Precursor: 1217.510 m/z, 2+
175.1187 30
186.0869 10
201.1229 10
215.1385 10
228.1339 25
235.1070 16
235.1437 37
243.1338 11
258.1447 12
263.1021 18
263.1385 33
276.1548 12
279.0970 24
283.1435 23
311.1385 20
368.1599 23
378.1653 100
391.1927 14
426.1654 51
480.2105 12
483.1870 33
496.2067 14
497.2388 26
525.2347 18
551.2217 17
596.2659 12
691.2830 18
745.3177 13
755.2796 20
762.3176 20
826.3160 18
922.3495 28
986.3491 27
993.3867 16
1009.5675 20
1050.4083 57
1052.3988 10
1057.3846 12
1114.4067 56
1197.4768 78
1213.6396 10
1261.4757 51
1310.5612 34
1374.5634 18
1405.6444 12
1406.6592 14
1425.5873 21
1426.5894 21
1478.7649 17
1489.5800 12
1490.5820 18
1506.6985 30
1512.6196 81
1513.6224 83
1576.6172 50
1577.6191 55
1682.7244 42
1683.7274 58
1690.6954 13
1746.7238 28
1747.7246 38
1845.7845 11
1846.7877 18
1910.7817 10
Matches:
  VYDFYGISDIFGAC[+57.0215]AGM[+15.9949]C[+57.0215]SER, 0.99
Theoretical neutral mass: 2433.0076 Da | Explained intensity: 80% | Cleavages seen: 17 of 20 | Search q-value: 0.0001 | Protein's organism: Acetivibrio thermocellus | Neutral mass: 2433.005 Da | Stretches of unproven order: V1-Y2, G16-M17, S19-E20
Fragment annotation: 175.1187 (y1+), 391.1927 (y3+), 551.2217 (y4+), 755.2796 (y6+), 826.3160 (y7+), 986.3491 (y8+), 1057.3846 (y9+), 1114.4067 (y10+), 1261.4757 (y11+), 1374.5634 (y12+), 1489.5800 (y13+), 1576.6172 (y14+), 1746.7238 (y16+), 263.1385 (b2+), 378.1653 (b3+), 525.2347 (b4+), 745.3177 (b6+), 691.2830 (y6-CH4SO+), 762.3176 (y7-CH4SO+), 922.3495 (y8-CH4SO+), 993.3867 (y9-CH4SO+), 1050.4083 (y10-CH4SO+), 1197.4768 (y11-CH4SO+), 1310.5612 (y12-CH4SO+), 1425.5873 (y13-CH4SO+), 1512.6196 (y14-CH4SO+), 1682.7244 (y16-CH4SO+), 1845.7845 (y17-CH4SO+), 235.1437 (a2+), 497.2388 (a4+), 258.1447 (GIS internal), 368.1599 (FYG internal), 426.1654 (YDF internal), 483.1870 (DFYG internal), 1426.5894 (y13-CH4SO+ isotope), 1490.5820 (y13+ isotope), 1513.6224 (y14-CH4SO+ isotope), 1577.6191 (y14+ isotope), 1683.7274 (y16-CH4SO+ isotope), 1747.7246 (y16+ isotope), 1846.7877 (y17-CH4SO+ isotope)

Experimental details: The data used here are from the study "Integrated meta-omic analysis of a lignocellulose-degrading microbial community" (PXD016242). Sample conditions: organism: SEM1b microbial consortium (Ruminiclostridium thermocellum, Coprothermobacter proteolyticus, Methanothermobacter thermautotrophicus and others); material: cells from culture; medium: spruce cellulose medium; time: 18 h. The digestion used trypsin. Acquired on Q Exactive with HCD.